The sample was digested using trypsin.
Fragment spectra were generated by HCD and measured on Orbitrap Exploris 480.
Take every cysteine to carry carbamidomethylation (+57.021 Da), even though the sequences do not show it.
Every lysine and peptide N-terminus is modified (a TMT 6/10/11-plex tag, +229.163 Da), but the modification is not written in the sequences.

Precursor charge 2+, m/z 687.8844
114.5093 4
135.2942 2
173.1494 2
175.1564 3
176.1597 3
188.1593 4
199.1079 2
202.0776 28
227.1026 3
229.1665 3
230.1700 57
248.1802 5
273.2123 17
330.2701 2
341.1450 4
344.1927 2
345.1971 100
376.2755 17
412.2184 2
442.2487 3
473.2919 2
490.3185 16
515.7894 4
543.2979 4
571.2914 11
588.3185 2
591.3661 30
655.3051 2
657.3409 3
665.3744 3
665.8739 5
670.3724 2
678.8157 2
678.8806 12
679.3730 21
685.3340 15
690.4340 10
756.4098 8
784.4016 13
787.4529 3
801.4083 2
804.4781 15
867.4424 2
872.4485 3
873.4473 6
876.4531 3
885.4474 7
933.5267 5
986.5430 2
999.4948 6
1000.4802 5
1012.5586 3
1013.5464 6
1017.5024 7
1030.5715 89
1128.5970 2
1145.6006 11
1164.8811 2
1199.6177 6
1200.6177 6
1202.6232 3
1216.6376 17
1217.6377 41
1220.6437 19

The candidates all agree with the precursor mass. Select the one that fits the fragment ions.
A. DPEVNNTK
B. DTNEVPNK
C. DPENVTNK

Candidate C: DPENVTNK.

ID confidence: 99%
Labelled peaks: 376.2755 is y1; 490.3185 is y2; 591.3661 is y3; 690.4340 is y4; 804.4781 is y5; 933.5267 is y6; 1030.5715 is y7; 515.7894 is y7 2+; 345.1971 is b1; 442.2487 is b2; 571.2914 is b3; 685.3340 is b4; 784.4016 is b5; 885.4474 is b6; 999.4948 is b7; 473.2919 is y2-NH3; 787.4529 is y5-NH3; 1012.5586 is y7-H2O; 1013.5464 is y7-NH3; 867.4424 is b6-H2O; 543.2979 is a3; 657.3409 is a4; 756.4098 is a5; 678.8806 is precursor-H2O 2+; 679.3730 is precursor-NH3 2+; 199.1079 is internal PE-CO; 227.1026 is internal PE; 341.1450 is internal PEN; 655.3051 is internal PENVTN; 230.1700 is tag ion